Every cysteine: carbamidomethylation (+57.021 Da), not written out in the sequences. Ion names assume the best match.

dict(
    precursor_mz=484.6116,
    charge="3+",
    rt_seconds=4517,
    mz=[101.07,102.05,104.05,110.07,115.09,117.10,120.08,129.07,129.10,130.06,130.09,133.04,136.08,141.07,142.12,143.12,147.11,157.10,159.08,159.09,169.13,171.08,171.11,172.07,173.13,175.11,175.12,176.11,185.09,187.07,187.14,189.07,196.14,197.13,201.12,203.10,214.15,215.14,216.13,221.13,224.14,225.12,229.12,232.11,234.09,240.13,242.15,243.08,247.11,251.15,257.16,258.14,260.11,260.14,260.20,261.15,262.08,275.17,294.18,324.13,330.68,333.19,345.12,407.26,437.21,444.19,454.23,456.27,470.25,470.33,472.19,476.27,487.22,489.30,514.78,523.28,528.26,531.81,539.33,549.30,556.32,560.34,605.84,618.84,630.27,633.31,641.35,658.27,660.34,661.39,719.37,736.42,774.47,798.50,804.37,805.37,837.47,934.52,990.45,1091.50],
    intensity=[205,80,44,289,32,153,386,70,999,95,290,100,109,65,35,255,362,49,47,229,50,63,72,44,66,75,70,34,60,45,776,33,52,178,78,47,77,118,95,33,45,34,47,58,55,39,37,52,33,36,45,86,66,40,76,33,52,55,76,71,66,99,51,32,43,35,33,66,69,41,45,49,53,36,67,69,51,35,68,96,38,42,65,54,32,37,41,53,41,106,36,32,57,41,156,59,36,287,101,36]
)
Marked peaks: 147.11 [y1], 275.17 [y2], 489.30 [y4], 560.34 [y5], 661.39 [y6], 774.47 [y7], 456.27 [y8++], 549.30 [y10++], 605.84 [y11++], 242.15 [b2], 129.10 [y1-H2O], 130.09 [y1-NH3], 257.16 [y2-H2O], 258.14 [y2-NH3], 224.14 [b2-H2O], 225.12 [b2-NH3], 523.28 [b5-H2O], 660.34 [b6-H2O], 330.68 [b6-H2O++], 101.07 [a1], 214.15 [a2], 324.13 [internal GEH], 437.21 [internal LGEH], 102.05 [immonium E], 110.07 [immonium H]
Assignment: QLLGEHLTATLQK
Certainty: 99%
Modifications: none
Precursor mass error: -1.0 ppm
Explained intensity: 36%
Backbone bonds with an ion: 9 of 12
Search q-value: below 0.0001
Source protein: Cullin-4B (CUL4B, A0A671WYG6)
Taxon: Sparus aurata
Order taken from the database: Q1-L2, G4-E5, T10-L11
Likely co-fragmented peptide: VCTTWGNYHWK [z=3] - 260.11 [b2], 333.19 [y2], 470.25 [y3], 633.31 [y4], 804.37 [y6], 990.45 [y7], 1091.50 [y8]

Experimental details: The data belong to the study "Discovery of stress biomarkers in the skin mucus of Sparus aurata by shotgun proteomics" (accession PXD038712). Organism of origin: Sparus aurata. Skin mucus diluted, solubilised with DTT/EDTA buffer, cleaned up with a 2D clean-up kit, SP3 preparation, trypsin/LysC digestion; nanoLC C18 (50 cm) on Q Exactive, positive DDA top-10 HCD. Sample details: material: skin mucus; treatment: hypoxia. The protease here was trypsin. The mass spectrometer used for acquisition was Q Exactive.